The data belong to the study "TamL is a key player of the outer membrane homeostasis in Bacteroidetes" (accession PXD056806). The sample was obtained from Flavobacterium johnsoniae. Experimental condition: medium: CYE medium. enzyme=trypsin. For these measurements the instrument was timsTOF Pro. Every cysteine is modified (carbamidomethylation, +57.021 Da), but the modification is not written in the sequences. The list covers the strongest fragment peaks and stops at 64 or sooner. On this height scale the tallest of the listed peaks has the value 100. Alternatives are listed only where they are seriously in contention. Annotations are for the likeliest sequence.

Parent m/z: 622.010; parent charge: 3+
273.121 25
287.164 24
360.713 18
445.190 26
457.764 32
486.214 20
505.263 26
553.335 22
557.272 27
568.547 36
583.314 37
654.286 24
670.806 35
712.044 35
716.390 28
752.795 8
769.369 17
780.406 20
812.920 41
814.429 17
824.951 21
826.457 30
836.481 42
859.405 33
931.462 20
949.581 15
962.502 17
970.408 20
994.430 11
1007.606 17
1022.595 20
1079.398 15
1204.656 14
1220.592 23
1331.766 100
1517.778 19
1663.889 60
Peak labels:
  836.481 y7
  949.581 y8 +L
  553.335 y10++ +VG
  1331.766 y12 +PE
  1663.889 y16
  780.406 y15-NH3++
Likeliest peptide: VTSGSTPEVGLKVDALYK
Probability: 90%
Modified residues: none; Monoisotopic mass: 1862.9989 Da; Matched intensity: 26%; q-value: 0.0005; From protein: UDP-glucose/GDP-mannose dehydrogenase (Fjoh_0356, A5FN34); Residues: 179-196; Protein's organism: Flavobacterium johnsoniae; Order taken from the database: V1-T2, S3-T6, P7-E8, V9-G10, K12-K18